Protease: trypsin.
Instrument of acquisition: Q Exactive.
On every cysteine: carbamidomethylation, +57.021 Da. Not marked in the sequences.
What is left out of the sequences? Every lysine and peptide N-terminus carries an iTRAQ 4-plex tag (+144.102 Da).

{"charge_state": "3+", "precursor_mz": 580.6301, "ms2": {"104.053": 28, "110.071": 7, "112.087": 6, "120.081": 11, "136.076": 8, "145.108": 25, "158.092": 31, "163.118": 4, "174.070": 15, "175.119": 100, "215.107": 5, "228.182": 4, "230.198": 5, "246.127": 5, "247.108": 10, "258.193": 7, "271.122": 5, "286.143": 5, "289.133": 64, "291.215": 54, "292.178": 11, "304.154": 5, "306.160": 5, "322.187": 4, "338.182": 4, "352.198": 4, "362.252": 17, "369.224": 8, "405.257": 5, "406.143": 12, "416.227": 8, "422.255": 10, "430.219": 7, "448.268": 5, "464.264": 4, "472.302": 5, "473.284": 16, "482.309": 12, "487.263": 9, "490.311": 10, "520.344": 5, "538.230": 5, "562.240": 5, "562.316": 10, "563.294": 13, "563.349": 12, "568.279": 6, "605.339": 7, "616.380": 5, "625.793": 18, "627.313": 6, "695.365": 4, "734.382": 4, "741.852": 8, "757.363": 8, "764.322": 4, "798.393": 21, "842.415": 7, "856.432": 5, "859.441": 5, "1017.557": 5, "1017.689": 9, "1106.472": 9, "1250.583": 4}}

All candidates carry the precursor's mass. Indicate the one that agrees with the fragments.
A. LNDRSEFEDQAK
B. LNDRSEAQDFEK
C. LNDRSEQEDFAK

A, peptide LNDRSEFEDQAK. Tally of matched b and y ions: 15 for A, 8 for B and 9 for C.

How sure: 99%
Fragment assignments:
- 112.087: imm(R-NH3)
- 120.081: imm(F)
- 145.108: cleaved tag
- 230.198: a1
- 258.193: b1
- 291.215: y1
- 322.187: b4++
- 362.252: y2
- 430.219: b6++
- 472.302: y3-H2O
- 473.284: y3-NH3
- 487.263: b3
- 490.311: y3
- 568.279: b8++
- 605.339: y4
- 625.793: b9++
- 627.313: y9++
- 734.382: y5
- 741.852: y11++
- 842.415: b6-NH3
- 859.441: b6
- 1250.583: b9